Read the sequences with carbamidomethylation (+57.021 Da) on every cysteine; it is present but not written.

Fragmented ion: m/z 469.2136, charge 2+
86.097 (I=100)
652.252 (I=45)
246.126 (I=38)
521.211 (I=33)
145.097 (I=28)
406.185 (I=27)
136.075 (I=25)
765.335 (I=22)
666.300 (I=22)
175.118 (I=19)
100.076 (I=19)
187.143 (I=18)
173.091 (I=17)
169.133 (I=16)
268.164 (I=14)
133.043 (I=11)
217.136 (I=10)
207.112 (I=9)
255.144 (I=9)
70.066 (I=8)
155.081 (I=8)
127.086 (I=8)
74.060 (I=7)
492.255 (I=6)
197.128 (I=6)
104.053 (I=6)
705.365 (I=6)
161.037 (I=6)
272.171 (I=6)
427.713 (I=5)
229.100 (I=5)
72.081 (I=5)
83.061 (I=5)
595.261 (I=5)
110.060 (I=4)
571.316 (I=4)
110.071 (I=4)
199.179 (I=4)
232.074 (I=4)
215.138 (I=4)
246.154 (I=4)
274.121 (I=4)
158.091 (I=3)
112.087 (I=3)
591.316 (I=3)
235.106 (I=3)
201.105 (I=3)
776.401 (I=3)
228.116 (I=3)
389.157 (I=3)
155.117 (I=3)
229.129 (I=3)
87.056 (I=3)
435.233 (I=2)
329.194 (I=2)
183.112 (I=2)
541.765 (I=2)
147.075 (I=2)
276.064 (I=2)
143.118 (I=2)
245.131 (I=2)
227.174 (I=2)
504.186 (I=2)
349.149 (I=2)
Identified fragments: 74.060 -> imm. T, 86.097 -> imm. L/I, 104.053 -> imm. M, 112.087 -> imm. R-NH3, 133.043 -> imm. C(cam), 145.097 -> a2, 155.081 -> b2-H2O, 158.091 -> y1-NH3, 173.091 -> b2, 175.118 -> y1, 187.143 -> internal TL-CO, 197.128 -> internal TL-H2O, 215.138 -> internal TL, 217.136 -> internal LM-CO, 229.129 -> y2-NH3, 232.074 -> internal CA, 245.131 -> internal LM, 246.154 -> y2, 268.164 -> b3-H2O, 276.064 -> internal DC, 389.157 -> y3-NH3, 406.185 -> y3, 504.186 -> y4-NH3, 521.211 -> y4, 652.252 -> y5, 765.335 -> y6
Leading candidate: ATLMDCAR [secure]
Formula: C36H64N12O13S2 | Explained intensity: 61% | Protein match: Transketolase (Tktl, A0A0K2GG43) | Location: 544-551

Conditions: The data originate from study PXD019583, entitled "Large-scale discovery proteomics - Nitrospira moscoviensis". The specimen is from Nitrospira moscoviensis. Sample details: run type: fraction series; strain: M-1; genome: NZ_CP011801.1; material: cells; medium: NOB mineral salts medium with nitrite; setting: membrane bioreactor, steady state; extract: soluble protein fraction, high pH reversed-phase fractionated; fraction: high pH fraction 3. Enzymatic digestion was performed using trypsin. What were the spectra measured on? Q Exactive.